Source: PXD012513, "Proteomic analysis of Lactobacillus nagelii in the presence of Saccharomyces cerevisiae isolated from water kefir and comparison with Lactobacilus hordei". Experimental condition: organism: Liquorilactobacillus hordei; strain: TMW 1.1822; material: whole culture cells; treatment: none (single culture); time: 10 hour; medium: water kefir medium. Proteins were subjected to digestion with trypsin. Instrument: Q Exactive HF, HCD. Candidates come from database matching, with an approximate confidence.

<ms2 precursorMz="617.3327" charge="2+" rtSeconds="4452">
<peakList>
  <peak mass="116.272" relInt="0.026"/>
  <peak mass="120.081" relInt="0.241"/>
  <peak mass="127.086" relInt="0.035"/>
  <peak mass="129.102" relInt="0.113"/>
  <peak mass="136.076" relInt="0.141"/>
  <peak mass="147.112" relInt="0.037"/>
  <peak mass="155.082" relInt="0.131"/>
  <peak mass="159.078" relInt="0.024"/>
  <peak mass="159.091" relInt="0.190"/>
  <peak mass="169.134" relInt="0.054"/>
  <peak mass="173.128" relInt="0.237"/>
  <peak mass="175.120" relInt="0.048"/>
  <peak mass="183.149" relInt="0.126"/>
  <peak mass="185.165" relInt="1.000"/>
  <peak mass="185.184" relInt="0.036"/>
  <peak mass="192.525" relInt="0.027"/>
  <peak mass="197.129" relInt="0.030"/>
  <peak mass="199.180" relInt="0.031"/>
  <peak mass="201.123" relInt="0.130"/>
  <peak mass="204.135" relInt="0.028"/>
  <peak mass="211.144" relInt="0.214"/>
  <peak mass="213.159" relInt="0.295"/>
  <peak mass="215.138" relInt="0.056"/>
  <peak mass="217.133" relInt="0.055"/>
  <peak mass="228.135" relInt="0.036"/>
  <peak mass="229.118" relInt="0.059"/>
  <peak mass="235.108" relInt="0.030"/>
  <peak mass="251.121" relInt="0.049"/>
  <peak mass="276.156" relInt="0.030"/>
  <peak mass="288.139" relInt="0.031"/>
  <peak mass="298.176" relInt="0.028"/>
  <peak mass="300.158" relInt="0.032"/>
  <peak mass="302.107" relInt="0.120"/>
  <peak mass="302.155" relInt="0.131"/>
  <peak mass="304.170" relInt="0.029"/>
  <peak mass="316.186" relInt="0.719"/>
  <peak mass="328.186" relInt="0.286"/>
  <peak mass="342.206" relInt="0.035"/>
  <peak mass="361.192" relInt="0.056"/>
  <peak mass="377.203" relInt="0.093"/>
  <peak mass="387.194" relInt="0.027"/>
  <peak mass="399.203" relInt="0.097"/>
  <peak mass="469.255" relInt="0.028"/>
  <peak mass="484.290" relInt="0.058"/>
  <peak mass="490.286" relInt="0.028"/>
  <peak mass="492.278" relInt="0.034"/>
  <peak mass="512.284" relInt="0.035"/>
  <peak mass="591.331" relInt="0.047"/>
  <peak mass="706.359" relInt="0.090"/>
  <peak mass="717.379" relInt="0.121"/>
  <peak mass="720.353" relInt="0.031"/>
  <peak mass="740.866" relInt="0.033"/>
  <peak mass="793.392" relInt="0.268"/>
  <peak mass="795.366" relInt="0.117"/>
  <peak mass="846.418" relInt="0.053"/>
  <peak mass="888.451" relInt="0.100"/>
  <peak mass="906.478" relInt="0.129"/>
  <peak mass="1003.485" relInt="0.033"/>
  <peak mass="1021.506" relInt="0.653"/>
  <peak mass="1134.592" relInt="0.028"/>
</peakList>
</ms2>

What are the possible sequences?
1. VIDLSDTLTEK (confidence 99%)

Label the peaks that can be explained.
129.102 y1-H2O, 147.112 y1, 173.128 internal LS-CO, 185.165 a2, 197.129 internal TL-H2O, 201.123 internal LS, 213.159 b2, 215.138 internal TL, 229.118 internal ID, 276.156 y2, 298.176 internal TLT-H2O, 316.186 internal TLT, 328.186 b3, 377.203 y3, 490.286 y4, 591.331 y5, 706.359 y6, 793.392 y7, 906.478 y8, 1003.485 y9-H2O, 1021.506 y9, 1134.592 y10